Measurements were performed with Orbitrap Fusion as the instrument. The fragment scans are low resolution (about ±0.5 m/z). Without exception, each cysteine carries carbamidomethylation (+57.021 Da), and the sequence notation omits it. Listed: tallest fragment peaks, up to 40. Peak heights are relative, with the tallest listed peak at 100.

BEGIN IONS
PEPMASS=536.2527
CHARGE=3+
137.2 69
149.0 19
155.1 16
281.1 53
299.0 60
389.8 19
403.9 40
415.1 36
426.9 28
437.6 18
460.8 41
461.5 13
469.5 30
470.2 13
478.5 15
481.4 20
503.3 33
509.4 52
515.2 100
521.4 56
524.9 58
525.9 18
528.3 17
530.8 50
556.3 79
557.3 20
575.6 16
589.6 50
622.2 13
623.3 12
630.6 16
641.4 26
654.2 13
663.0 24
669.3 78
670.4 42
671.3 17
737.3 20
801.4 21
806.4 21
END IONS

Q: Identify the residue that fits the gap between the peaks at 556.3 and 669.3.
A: The distance between the peaks is 113.0, which fits the residue mass of leucine or isoleucine (L/I), 113.1.

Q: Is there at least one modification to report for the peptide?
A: Yes, as follows: a heavy SILAC label on R1, oxidation on M10 and a heavy SILAC label on K12.

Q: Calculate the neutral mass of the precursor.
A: Computed: 1605.736 Da. Method: (m/z − 1.00728) × 3.

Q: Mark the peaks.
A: {"155.1": "y1", "801.4": "y6", "437.6": "y10+++", "556.3": "b4", "669.3": "b5", "806.4": "b6", "403.9": "b6++", "460.8": "b7++", "524.9": "b8++", "589.6": "b9++", "663.0": "b10++", "137.2": "y1-H2O", "528.3": "a4", "557.3": "b4 13C", "670.4": "b5 13C"}

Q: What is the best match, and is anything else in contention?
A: R(+10)MEELHNQEM(ox)QK(+8)
Match probability: 99%

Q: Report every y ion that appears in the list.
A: y1, y6 and y10.

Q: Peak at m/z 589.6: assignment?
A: Identity of m/z 589.6: b9++ - the first 9 residues (RMEELHNQE), charge 2+.

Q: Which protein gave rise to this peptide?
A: Splicing factor, proline- and glutamine-rich (SFPQ, P23246), residues 548 to 559.